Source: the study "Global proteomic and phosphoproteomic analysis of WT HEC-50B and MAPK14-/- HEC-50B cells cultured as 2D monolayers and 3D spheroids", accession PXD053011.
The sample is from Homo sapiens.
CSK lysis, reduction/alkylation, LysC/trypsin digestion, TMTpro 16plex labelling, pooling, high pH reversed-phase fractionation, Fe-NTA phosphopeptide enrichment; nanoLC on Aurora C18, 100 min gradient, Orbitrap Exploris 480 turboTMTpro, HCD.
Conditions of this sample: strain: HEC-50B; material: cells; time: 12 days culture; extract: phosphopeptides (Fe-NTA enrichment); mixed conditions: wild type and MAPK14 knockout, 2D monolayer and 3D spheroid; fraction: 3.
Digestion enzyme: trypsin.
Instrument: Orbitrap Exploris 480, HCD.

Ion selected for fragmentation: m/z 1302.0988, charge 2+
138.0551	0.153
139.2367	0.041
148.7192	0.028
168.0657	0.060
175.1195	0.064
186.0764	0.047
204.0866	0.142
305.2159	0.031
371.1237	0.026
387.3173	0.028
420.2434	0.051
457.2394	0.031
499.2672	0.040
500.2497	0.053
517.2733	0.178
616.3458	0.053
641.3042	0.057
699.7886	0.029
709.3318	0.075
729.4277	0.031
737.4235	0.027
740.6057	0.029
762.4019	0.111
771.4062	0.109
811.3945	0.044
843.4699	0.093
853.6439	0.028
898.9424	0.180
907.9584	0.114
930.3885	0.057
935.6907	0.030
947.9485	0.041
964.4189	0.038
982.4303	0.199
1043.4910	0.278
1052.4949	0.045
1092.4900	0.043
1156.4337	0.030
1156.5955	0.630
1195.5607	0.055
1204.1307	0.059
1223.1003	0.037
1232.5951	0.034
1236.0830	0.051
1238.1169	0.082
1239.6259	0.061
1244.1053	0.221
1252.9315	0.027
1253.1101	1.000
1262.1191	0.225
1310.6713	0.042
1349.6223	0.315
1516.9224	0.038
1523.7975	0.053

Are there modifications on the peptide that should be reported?
Yes. To be listed: a TMTpro tag on the N-terminus and phosphorylation on T11.

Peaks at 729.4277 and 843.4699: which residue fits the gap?
It works out to 114.0422, which fits asparagine (N) (residue mass 114.0429).

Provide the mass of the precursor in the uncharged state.
Subtract 1.00728 from the m/z and multiply the result by 2: 2602.183 Da.

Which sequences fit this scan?
- [TMTpro]-DSSDSADGRAT[Phospho]PSENLVPSSAR [98%]

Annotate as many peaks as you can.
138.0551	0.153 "?"
139.2367	0.041 "?"
148.7192	0.028 "?"
168.0657	0.060 "?"
175.1195	0.064 "y1"
186.0764	0.047 "?"
204.0866	0.142 "?"
305.2159	0.031 "cleaved tag"
371.1237	0.026 "?"
387.3173	0.028 "?"
420.2434	0.051 "b1"
457.2394	0.031 "?"
499.2672	0.040 "y5-18"
500.2497	0.053 "y5-17"
517.2733	0.178 "y5"
616.3458	0.053 "y6"
641.3042	0.057 "?"
699.7886	0.029 "?"
709.3318	0.075 "b4"
729.4277	0.031 "y7"
737.4235	0.027 "?"
740.6057	0.029 "?"
762.4019	0.111 "y15-98(2+)"
771.4062	0.109 "?"
811.3945	0.044 "y15(2+)"
843.4699	0.093 "y8"
853.6439	0.028 "?"
898.9424	0.180 "y18-98(2+)"
907.9584	0.114 "?"
930.3885	0.057 "?"
935.6907	0.030 "?"
947.9485	0.041 "y18(2+)"
964.4189	0.038 "b7-18"
982.4303	0.199 "b7"
1043.4910	0.278 "b18-98(2+)"
1052.4949	0.045 "?"
1092.4900	0.043 "b18(2+)"
1156.4337	0.030 "?"
1156.5955	0.630 "y11"
1195.5607	0.055 "b9"
1204.1307	0.059 "?"
1223.1003	0.037 "?"
1232.5951	0.034 "?"
1236.0830	0.051 "?"
1238.1169	0.082 "?"
1239.6259	0.061 "y12-98"
1244.1053	0.221 "?"
1252.9315	0.027 "?"
1253.1101	1.000 "prec-98(2+)"
1262.1191	0.225 "?"
1310.6713	0.042 "y13-98"
1349.6223	0.315 "b11-98"
1516.9224	0.038 "?"
1523.7975	0.053 "y15-98"

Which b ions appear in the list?
b1, b4, b7, b9 and b18.

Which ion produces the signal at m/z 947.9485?
m/z 947.9485, ion y18(2+), the last 18 residues (SADGRATPSENLVPSSAR), charge 2+.

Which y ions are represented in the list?
y1, y5, y6, y7, y8, y11, y15 and y18.

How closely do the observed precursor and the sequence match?
Theory gives m/z 1302.0989; the error is then -0.1 ppm.